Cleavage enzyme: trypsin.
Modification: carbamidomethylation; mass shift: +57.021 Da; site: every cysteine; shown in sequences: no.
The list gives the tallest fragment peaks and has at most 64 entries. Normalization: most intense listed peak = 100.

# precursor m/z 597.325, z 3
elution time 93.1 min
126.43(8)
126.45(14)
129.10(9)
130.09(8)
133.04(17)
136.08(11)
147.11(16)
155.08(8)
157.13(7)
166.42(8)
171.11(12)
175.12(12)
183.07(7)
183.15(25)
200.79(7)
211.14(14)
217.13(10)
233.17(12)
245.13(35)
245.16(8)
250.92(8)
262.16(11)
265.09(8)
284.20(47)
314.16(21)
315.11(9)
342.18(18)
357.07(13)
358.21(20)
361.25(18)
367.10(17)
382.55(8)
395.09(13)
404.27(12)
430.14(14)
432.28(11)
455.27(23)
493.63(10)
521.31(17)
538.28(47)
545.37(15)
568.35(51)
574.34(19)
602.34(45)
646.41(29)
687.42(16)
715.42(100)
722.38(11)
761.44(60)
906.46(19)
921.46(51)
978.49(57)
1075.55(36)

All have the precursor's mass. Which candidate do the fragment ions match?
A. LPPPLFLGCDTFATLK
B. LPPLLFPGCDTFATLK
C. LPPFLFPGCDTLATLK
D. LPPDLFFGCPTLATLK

Answer: C
Matching b and y ions: 4 for A, 4 for B, 14 for C and 6 for D.

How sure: 99%
Peak annotations: [(147.11, "y1"), (361.25, "y3"), (432.28, "y4"), (545.37, "y5"), (646.41, "y6"), (761.44, "y7"), (921.46, "y8"), (978.49, "y9"), (1075.55, "y10"), (538.28, "y10^2+"), (211.14, "b2"), (455.27, "b4"), (568.35, "b5"), (715.42, "b6"), (129.10, "y1-H2O"), (130.09, "y1-NH3"), (183.15, "a2"), (687.42, "a6"), (155.08, "int. PG"), (217.13, "int. PF-CO"), (245.13, "int. PF"), (315.11, "int. PGC"), (342.18, "int. PPF"), (358.21, "int. PFL"), (602.34, "int. PPFLF"), (133.04, "Imm-C(cam)")]